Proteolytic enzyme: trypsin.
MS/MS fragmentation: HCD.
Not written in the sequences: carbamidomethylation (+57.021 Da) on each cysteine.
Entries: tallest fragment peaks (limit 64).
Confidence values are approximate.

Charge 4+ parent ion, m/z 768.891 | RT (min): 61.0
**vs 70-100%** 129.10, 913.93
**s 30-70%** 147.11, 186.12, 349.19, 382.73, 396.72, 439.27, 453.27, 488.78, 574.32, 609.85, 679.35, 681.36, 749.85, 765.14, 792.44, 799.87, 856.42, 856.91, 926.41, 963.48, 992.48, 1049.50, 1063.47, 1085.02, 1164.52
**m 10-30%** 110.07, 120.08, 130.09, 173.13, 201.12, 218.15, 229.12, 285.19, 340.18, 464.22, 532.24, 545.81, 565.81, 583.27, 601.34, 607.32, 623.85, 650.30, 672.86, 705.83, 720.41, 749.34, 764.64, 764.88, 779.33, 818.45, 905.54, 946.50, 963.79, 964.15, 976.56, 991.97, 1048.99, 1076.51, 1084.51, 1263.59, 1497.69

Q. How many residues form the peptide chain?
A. 27 residues in total.

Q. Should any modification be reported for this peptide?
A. No reportable modification.

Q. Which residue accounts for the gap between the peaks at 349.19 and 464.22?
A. The two peaks differ by 115.03; this matches aspartate (D), residue mass 115.03.

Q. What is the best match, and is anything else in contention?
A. GKVQEHLLANGVDLTSFVTHFEWDMAK (very strong, 99%)

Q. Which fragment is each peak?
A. 110.07 (immonium H) | 120.08 (immonium F) | 129.10 (y1-H2O) | 130.09 (y1-NH3) | 147.11 (y1) | 186.12 (b2) | 201.12 (y2-NH3) | 218.15 (y2) | 229.12 (DL internal) | 285.19 (b3) | 340.18 (b6 2+) | 349.19 (y3) | 396.72 (b7 2+) | 453.27 (b8 2+) | 464.22 (y4) | 488.78 (b9 2+) | 532.24 (y8 2+) | 545.81 (b10 2+) | 565.81 (b11-NH3 2+) | 574.32 (b11 2+) | 623.85 (b12 2+) | 650.30 (y5) | 672.86 (b13-NH3 2+) | 679.35 (b6) | 681.36 (b13 2+) | 705.83 (y11 2+) | 749.34 (y12 2+) | 749.85 (y12 2+ isotope) | 764.64 (precursor-NH3 4+) | 764.88 (precursor-NH3 4+ isotope) | 765.14 (precursor-NH3 4+ 2nd isotope) | 792.44 (b7) | 799.87 (y13 2+) | 856.42 (y14 2+) | 856.91 (y14 2+ isotope) | 913.93 (y15 2+) | 926.41 (y7) | 946.50 (b18-NH3 2+) | 976.56 (b9) | 991.97 (y17 2+) | 992.48 (y17 2+ isotope) | 1048.99 (y18 2+) | 1049.50 (y18 2+ isotope) | 1063.47 (y8) | 1084.51 (y19 2+) | 1085.02 (y19 2+ isotope) | 1164.52 (y9) | 1263.59 (y10) | 1497.69 (y12)